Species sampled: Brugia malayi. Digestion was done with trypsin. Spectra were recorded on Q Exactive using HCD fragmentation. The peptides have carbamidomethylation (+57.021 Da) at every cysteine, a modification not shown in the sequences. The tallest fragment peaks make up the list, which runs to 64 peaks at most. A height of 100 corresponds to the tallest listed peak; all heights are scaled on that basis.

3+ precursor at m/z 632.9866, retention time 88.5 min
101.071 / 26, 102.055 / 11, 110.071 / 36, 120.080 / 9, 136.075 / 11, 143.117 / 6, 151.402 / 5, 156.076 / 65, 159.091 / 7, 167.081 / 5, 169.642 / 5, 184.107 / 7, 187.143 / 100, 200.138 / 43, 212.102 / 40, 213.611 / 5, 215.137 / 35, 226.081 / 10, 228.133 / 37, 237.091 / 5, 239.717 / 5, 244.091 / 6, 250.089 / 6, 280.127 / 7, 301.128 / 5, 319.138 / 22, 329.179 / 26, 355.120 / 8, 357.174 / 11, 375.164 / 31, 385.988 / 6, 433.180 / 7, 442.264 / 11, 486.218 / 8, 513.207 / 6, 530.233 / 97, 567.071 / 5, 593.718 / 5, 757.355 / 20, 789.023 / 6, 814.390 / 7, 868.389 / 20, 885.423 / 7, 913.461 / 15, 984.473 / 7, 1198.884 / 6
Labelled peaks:
- y1, 156.08
- y2, 319.14
- y3, 433.18
- y4, 530.23
- y6, 757.36
- y7, 885.42
- y8, 984.47
- b2, 215.14
- b3, 329.18
- b4, 442.26
- b7, 814.39
- b8, 913.46
- y2-H2O, 301.13
- y4-NH3, 513.21
- y7-NH3, 868.39
- a2, 187.14
- internal PN-CO, 184.11
- internal IN-CO, 200.14
- internal PN, 212.10
- internal EN-H2O, 226.08
- internal IN, 228.13
- internal EN, 244.09
- internal NIE, 357.17
- internal PNY, 375.16
- internal NIEE, 486.22
- imm Q, 101.07
- imm E, 102.06
- imm H, 110.07
- imm Y, 136.08
Candidate peptides:
#1 TINIEENVVQNLPNYH - 99%
Modified residues: none | Molecular formula: C83H129N23O28 | Calculated mass: 1895.9377 Da | Error: +0.1 ppm | Explained intensity: 88% | Backbone bonds with an ion: 11 of 15 | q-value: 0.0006 | Specificity: one end was not made by the enzyme | Order not shown by the fragments: T1-I2, E5-N7, N11-L12